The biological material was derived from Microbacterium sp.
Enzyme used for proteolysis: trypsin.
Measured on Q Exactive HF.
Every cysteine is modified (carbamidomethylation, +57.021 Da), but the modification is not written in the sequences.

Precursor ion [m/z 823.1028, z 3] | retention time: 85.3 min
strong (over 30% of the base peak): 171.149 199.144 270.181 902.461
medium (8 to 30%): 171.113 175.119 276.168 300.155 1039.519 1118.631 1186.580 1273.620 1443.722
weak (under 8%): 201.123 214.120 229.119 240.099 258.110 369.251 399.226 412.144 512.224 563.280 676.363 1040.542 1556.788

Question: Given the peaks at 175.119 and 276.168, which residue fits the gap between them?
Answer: Difference 101.049, in line with threonine (T) (residue mass 101.048).

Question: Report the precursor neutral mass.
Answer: 2466.287 Da, the result of (m/z minus 1.00728) times 3.

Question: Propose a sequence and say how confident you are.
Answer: VVAVEQGDLLGLSFHPEITGETR, probability 99%

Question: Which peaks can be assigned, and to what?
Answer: 171.113 internal VA; 171.149 a2; 175.119 y1; 199.144 b2; 201.123 internal LS; 229.119 internal VE; 240.099 internal EQ-H2O; 258.110 internal EQ; 270.181 b3; 276.168 y2; 300.155 internal AVE; 369.251 b4; 399.226 internal VAVE; 563.280 y5; 676.363 y6; 902.461 y8; 1039.519 y9; 1186.580 y10; 1273.620 y11; 1443.722 y13